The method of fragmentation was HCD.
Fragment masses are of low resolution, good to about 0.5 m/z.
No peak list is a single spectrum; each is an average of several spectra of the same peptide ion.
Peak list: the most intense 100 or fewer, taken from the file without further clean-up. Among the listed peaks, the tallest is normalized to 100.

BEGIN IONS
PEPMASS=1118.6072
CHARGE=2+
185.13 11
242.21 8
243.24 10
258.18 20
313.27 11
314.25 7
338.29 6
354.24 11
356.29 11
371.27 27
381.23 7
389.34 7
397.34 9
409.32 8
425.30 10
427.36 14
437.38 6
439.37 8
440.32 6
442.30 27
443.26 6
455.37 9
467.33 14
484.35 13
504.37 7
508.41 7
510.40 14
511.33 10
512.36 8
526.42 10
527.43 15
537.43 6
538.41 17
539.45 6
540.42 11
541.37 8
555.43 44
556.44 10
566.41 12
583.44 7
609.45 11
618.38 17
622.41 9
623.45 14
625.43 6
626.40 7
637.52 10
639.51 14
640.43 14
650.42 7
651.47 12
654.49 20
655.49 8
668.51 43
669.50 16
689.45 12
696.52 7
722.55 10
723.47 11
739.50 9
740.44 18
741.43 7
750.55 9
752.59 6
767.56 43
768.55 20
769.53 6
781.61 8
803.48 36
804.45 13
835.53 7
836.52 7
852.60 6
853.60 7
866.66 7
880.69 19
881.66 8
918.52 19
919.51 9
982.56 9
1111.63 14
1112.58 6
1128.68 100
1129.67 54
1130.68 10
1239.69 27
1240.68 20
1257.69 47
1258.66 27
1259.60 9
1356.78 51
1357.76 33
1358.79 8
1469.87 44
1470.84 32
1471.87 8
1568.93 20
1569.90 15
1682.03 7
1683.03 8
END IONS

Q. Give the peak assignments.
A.
389.34: y3 +LEK
504.37: y4 +D
618.38: y5 +N
689.45: y6 +A
803.48: y7 +N
918.52: y8 +D
1128.68: y10 +PI
1257.69: y11 +E
1356.78: y12 +V
1469.87: y13 +L
1568.93: y14 +V
1682.03: y15 +L
185.13: b2 +AL
313.27: b3 +Q
442.30: b4 +E
555.43: b5 +L
668.51: b6 +L
767.56: b7 +V
880.69: b8 +L
258.18: y2-H2O
371.27: y3-H2O
1111.63: y10-NH3
1239.69: y11-H2O
425.30: b4-NH3
537.43: b5-H2O
538.41: b5-NH3
650.42: b6-H2O
651.47: b6-NH3
750.55: b7-NH3
527.43: a5
640.43: a6
739.50: a7
852.60: a8
443.26: b4 M+1
539.45: b5-NH3 M+1
556.44: b5 M+1
669.50: b6 M+1
768.55: b7 M+1
804.45: y7 M+1
881.66: b8 M+1
919.51: y8 M+1
1112.58: y10-NH3 M+1
1129.67: y10 M+1
1258.66: y11 M+1
1357.76: y12 M+1
1470.84: y13 M+1
1569.90: y14 M+1
1683.03: y15 M+1

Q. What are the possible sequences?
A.
* ALQELLVLVEPIDNANDLEK (confidence 99%)

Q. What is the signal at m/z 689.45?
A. m/z 689.45 is labelled y6, which refers to the last 6 residues (ANDLEK), charge 1+.